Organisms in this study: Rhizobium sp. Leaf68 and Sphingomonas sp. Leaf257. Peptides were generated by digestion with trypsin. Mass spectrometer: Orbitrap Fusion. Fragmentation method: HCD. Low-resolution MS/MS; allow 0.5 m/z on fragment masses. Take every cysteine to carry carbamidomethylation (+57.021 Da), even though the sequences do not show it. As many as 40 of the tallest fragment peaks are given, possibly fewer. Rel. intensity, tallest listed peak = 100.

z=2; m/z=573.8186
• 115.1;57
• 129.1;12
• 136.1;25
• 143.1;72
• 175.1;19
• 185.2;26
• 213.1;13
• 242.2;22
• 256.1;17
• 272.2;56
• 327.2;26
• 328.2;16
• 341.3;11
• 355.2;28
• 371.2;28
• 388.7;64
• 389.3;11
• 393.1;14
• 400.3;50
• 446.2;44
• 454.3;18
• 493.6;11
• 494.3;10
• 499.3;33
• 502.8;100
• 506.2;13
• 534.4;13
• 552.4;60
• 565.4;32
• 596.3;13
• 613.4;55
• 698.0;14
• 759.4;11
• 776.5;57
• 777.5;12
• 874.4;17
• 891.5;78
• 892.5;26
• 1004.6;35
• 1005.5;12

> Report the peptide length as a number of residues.
9 amino acid residues.

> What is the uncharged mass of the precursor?
The neutral mass is 1145.623 Da, from (m/z − 1.00728) × 2.

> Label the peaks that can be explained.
[(115.1, "a1"), (136.1, "Y immonium"), (143.1, "b1"), (175.1, "y1"), (256.1, "b2"), (272.2, "y2"), (371.2, "b3"), (388.7, "y6²⁺"), (400.3, "y3"), (446.2, "y7²⁺"), (499.3, "y4"), (502.8, "y8²⁺"), (596.3, "y5-NH3"), (613.4, "y5"), (759.4, "y6-NH3"), (776.5, "y6"), (777.5, "y6 13C"), (874.4, "y7-NH3"), (891.5, "y7"), (892.5, "y7 13C"), (1004.6, "y8"), (1005.5, "y8 13C")]

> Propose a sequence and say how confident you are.
[Carbamyl]-VLDYNVKPR (0.90)